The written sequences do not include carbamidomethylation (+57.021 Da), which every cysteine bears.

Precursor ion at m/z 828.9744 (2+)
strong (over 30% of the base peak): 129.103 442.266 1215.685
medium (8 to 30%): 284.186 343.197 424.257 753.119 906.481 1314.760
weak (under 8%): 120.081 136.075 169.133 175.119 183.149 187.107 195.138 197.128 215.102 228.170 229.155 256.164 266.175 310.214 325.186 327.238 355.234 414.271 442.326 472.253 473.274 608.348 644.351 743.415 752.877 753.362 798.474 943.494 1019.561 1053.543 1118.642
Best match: DVKVPVLYVGAAGGVGR - 99%
Calculated monoisotopic mass: 1655.9359 Da
Mass error: -1.0 ppm
Backbone bonds with an ion: 9 of 16
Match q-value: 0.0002
Protein: Lipoprotein (MXAN_2903, Q1D8A9)
Residues: 472-488
Protein's organism: Myxococcus xanthus
Fragment ions: 1215.69 -> y_13, 442.27 -> b_4, 424.26 -> b_4-H2O, 343.20 -> b_3, 906.48 -> y_10, 1314.76 -> y_14, 644.35 -> y_8, 1019.56 -> y_11, 743.42 -> y_9, 175.12 -> y_1, 325.19 -> b_3-H2O, 228.17 -> internal VK, 414.27 -> a_4, 215.10 -> b_2, 187.11 -> a_2, 1118.64 -> y_12, 197.13 -> internal VP, 327.24 -> internal VKV, 169.13 -> internal VP-CO, 310.21 -> internal PVL, 608.35 -> y_13^2, 136.08 -> Y immonium, 473.27 -> internal PVLY

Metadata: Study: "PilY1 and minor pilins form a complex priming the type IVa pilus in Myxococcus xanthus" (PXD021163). The origin of the sample is Myxococcus xanthus DK 1622. Sample conditions: strain: DK1622 derivative. Digestion: trypsin. Acquisition instrument: Q Exactive.